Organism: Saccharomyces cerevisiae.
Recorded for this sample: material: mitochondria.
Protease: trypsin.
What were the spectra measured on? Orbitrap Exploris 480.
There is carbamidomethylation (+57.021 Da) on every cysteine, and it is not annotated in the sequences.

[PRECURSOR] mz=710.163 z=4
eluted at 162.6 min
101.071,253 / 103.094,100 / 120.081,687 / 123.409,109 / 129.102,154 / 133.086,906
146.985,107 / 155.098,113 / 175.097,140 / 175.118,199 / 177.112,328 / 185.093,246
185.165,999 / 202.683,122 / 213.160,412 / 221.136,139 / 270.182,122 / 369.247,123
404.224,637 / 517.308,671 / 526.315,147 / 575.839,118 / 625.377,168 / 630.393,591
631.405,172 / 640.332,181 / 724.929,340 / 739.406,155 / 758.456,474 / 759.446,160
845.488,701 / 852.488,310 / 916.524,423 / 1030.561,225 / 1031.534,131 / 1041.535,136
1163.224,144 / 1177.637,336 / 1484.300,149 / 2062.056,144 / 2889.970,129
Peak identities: [(175.118, "y1 +R"), (404.224, "y3 +TQ"), (517.308, "y4 +I"), (630.393, "y5 +L"), (758.456, "y6 +Q"), (845.488, "y7 +S"), (916.524, "y8 +A"), (1030.561, "y9 +N"), (1177.637, "y10 +F"), (213.160, "b2 +VL"), (852.488, "b8"), (185.165, "a2"), (185.093, "internal PS"), (270.182, "internal AVV"), (640.332, "internal PSIVNE"), (101.071, "Q immonium"), (120.081, "F immonium")]
Possible peptides:
  VLPSIVNEVLKAVVAQFNASQLITQR (90%)
Calculated monoisotopic mass: 2836.6175 Da; Source protein: Prohibitin-2 (PHB2, P50085); Protein's organism: Saccharomyces cerevisiae; Order not fixed by the main ion series: V1-L2, P3-E8, V9-Q16, T24-Q25